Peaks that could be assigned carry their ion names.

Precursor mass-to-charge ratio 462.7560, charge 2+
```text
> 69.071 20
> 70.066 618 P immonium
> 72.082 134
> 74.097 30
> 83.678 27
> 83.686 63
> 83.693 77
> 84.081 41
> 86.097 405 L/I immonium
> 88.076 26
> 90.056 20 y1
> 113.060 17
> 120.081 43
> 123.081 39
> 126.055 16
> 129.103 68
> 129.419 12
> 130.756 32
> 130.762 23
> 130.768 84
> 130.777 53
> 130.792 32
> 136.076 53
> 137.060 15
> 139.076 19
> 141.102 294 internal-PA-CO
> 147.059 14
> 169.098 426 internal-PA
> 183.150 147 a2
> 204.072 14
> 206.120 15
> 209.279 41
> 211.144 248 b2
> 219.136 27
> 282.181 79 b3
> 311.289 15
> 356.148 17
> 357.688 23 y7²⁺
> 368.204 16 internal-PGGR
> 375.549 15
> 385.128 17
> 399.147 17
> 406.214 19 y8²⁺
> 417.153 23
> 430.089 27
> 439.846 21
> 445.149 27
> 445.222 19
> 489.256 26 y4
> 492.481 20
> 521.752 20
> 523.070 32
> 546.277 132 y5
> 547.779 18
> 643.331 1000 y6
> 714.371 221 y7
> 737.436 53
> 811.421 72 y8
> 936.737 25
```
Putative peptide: IPAPGGRWA
ID confidence: 99%
Other candidates: none
Mods: none | Share of listed intensity explained: 73% | Cleavages seen: 6 of 8 | From protein: Putative phospholipase B-like 2 (PLBD2, Q8NHP8) | Protein positions: 42-50 | Protein's organism: Homo sapiens | Measured neutral mass: 923.497 Da | Order taken from the database: G6-W8

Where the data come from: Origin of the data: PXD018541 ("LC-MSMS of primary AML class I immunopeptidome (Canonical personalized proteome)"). The sample derives from Homo sapiens. These peptides were analyzed without prior protease digestion. Acquisition instrument: Q Exactive HF.